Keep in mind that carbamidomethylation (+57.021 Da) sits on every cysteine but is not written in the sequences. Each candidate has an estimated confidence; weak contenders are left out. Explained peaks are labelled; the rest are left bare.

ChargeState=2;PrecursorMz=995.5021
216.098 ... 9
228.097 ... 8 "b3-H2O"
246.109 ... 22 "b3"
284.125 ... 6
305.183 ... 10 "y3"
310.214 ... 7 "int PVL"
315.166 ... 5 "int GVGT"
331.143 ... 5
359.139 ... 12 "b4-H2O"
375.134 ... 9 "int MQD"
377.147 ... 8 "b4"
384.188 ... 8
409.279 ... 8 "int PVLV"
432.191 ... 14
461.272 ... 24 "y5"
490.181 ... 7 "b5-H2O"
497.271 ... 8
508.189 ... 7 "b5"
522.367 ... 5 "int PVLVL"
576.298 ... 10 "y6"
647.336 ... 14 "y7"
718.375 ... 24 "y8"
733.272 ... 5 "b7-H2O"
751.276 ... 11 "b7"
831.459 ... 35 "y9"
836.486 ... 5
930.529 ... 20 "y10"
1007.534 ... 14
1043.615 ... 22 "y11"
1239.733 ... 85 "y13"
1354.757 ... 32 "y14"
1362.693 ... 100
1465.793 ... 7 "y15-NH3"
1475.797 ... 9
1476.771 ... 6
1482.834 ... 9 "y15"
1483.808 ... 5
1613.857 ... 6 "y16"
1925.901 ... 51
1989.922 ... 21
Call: TGSMMQDPVLVLAADGVGTK (0.99)
Molecular formula: C84H144N22O29S2
Calculated mass: 1988.9911 Da
Precursor mass error: -0.7 ppm
Intensity explained: 61%
Bond coverage: 13 of 19
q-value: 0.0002
Protein: Trifunctional purine biosynthetic protein adenosine-3 (LOC113499068, A0A7E5W3W1)
Residues: 857-876
Taxon: Trichoplusia ni
Precursor neutral mass: 1988.990 Da

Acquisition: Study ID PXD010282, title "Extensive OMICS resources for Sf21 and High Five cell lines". Species in the dataset: Spodoptera frugiperda and Trichoplusia ni. The digest was prepared with trypsin. The software merged each recognised isotope cluster into one peak at charge 1.